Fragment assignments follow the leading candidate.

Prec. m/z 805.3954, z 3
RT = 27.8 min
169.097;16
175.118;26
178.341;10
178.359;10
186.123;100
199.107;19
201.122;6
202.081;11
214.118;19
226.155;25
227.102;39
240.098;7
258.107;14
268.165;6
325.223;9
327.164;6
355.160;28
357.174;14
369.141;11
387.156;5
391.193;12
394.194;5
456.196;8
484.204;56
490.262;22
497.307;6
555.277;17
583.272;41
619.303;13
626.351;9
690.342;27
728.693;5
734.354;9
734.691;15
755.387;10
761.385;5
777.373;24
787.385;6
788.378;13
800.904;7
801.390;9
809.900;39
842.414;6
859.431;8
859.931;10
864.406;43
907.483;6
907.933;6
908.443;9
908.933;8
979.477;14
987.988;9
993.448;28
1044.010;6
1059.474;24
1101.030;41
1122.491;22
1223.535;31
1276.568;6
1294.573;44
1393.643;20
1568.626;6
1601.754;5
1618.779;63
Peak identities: {"175.118": "y1", "186.123": "a2", "199.107": "int(PE-CO)", "201.122": "int(VT)", "214.118": "b2", "226.155": "int(PK)", "227.102": "int(PE)", "240.098": "int(EQ-H2O)", "258.107": "int(EQ)", "325.223": "int(VPK)", "355.160": "int(PEQ)", "357.174": "int(QEV)", "391.193": "y3", "484.204": "int(PEQE)", "490.262": "y4", "497.307": "int(PKVAT)", "583.272": "int(PEQEV)", "619.303": "y5", "626.351": "int(PKVATE)", "690.342": "y6", "734.354": "y20 3+", "734.691": "y20 3+ isotope", "777.373": "y7", "801.390": "y15-NH3 2+", "809.900": "y15 2+", "859.431": "y16 2+", "859.931": "y16 2+ isotope", "864.406": "y8", "979.477": "y18-NH3 2+", "987.988": "y18 2+", "993.448": "y9", "1101.030": "y20 2+", "1122.491": "y10", "1223.535": "y11", "1276.568": "y12-H2O", "1294.573": "y12", "1393.643": "y13", "1601.754": "y15-NH3", "1618.779": "y15"}
Peptide candidates:
* NVPEQEVPKVATEESSAEVTDR	99%
Modified residues: none; Error: +1.4 ppm; Explained intensity: 81%; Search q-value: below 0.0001; From protein: Dehydrin ERD14 (ERD14, P42763); Protein positions: 7-28; Taxon: Arabidopsis thaliana; Observed mass: 2413.164 Da

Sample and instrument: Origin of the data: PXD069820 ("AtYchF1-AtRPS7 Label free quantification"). Biological source: Arabidopsis thaliana. Protein cleavage by trypsin. MS2 spectra: HCD, acquired on Orbitrap Fusion Lumos.